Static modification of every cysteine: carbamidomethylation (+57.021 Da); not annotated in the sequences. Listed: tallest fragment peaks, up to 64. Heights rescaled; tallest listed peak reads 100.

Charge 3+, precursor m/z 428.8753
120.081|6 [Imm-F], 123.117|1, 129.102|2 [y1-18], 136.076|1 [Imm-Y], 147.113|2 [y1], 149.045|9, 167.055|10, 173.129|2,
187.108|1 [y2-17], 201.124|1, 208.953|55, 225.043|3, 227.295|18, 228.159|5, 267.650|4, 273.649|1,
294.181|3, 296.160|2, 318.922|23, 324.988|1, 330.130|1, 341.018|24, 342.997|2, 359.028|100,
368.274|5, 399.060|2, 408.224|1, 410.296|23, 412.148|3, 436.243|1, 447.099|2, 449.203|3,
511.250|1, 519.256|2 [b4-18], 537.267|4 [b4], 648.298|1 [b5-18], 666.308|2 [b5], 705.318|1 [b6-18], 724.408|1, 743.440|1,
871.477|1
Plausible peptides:
- YP(+15.99)LFEGQETGK (0.30)
- something else (0.70)

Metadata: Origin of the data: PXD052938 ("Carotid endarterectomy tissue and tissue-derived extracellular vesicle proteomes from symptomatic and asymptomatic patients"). Biological source: Homo sapiens. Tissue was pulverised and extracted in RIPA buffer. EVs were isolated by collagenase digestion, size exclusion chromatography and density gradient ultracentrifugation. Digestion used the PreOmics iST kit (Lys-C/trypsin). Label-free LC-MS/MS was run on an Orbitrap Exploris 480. Digestion enzyme: trypsin. Precursors were fragmented using HCD; instrument: Orbitrap Exploris 480.